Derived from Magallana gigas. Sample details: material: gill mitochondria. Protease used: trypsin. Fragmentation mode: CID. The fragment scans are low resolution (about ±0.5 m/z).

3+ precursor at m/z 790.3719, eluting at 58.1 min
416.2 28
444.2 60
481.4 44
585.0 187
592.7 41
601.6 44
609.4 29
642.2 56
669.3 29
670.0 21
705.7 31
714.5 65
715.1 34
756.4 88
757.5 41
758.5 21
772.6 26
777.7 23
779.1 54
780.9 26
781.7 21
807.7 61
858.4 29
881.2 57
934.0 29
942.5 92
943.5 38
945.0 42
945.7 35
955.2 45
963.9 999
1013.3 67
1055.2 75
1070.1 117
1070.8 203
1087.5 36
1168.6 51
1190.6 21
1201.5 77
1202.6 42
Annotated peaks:
- y5, 481.4
- y6 +Q, 609.4
- y7 +F, 756.4
- y8 +W, 942.5
- y10 +PE, 1168.6
- y10++, 585.0
- y16++, 963.9
- y18++ +NV, 1070.1
- b4, 444.2
- b9, 1087.5
- b10 +N, 1201.5
- b10++, 601.6
- b12++ +PE, 714.5
- b15++ +WFQ, 945.0
- b17++ +GY, 1055.2
- a4, 416.2
- y7 isotope, 757.5
- y8 isotope, 943.5
- b10 isotope, 1202.6
Likeliest peptide: TENVPNRFENPEWFQGYGGK 0.99
Mods: none; Formula: C107H149N29O33; Precursor error: +2.8 ppm; Bond coverage: 9 of 19; Order not fixed by the main ion series: T1-E2, N3-V4, P5-E9, P11-E12, G16-Y17, G18-K20